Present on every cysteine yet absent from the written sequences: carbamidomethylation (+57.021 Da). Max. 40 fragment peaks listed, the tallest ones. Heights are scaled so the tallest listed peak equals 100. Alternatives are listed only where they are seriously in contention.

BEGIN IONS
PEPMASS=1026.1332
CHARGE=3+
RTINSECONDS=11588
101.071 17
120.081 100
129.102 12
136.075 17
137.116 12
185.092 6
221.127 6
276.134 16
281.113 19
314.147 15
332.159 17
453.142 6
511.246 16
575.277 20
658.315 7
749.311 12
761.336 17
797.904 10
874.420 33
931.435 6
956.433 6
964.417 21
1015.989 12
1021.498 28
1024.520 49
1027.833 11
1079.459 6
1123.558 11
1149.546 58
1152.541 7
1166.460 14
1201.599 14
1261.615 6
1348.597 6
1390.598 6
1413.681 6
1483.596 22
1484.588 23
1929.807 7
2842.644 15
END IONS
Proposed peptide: FRCPEALFQPSFLGMESCGIHETTFN[+0.9840] (90%)
Modified residues: deamidation on N26 | Mass error: +6.9 ppm | Neutral mass: 3075.378 Da | Stretches of unproven order: F1-A6, P10-L13, G14-E16, C18-I20, H21-T24, F25-N26
Peak annotations:
101.071  Q immonium
120.081  F immonium
185.092  int PS
276.134  int FQ
281.113  y2+
314.147  int PSF-H2O
332.159  int PSF
511.246  b8++
575.277  b9++
658.315  b11-H2O++
749.311  y6+
761.336  b6+
874.420  b7+
964.417  y17++
1021.498  b8+
1079.459  y9+
1149.546  b9+
1166.460  y10+
1483.596  y13+
1484.588  y13+ isotope

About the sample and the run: Organism(s): Homo sapiens. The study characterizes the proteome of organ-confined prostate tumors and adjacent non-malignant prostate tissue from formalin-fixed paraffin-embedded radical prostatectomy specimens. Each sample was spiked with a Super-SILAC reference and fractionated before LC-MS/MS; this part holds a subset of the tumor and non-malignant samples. Experimental condition: material: prostate tissue (FFPE radical prostatectomy); extract: whole cell protein extract, SAX fractionated; method: Super-SILAC spike-in reference, Q Exactive. The method of fragmentation was HCD.